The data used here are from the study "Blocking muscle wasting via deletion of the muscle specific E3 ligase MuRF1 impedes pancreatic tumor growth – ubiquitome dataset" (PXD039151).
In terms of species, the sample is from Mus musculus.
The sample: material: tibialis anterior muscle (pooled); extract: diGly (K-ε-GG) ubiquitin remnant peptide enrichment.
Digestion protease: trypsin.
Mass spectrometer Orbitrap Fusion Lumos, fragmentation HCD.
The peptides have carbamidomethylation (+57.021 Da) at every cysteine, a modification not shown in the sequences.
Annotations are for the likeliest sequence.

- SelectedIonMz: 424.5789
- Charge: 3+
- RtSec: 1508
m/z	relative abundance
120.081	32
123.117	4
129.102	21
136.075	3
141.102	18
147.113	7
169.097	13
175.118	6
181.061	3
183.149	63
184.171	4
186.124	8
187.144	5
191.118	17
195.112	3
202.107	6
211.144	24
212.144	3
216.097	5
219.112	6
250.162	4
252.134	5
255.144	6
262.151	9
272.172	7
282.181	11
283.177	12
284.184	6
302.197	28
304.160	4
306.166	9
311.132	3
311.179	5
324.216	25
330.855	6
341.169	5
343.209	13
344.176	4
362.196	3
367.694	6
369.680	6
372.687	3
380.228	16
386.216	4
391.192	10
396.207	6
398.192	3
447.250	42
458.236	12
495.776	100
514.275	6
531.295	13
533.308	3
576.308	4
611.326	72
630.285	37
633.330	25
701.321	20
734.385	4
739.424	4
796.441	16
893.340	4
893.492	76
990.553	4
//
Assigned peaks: 175.12 [y1], 272.17 [y2], 386.22 [y3], 514.28 [y4], 611.33 [y5], 306.17 [y5++], 739.42 [y6], 796.44 [y7], 893.49 [y8], 447.25 [y8++], 990.55 [y9], 495.78 [y9++], 330.86 [y9+++], 531.30 [y10++], 211.14 [b2], 282.18 [b3], 533.31 [b6], 255.14 [y2-NH3], 183.15 [a2], 141.10 [internal AP-CO], 169.10 [internal AP], 186.12 [internal GK], 195.11 [internal PP], 252.13 [internal PPG], 283.18 [internal PGK], 380.23 [internal PPGK]
Best candidate: PIAPPGKPQNPR (very high)
Modified residues: none
Calculated mass: 1270.7146 Da
Error: +0.2 ppm
Matched intensity: 60%
Taxon: Mus musculus
Observed mass: 1270.715 Da
Peptide ends: one end was not made by the enzyme
Residues the ladder does not order: P1-I2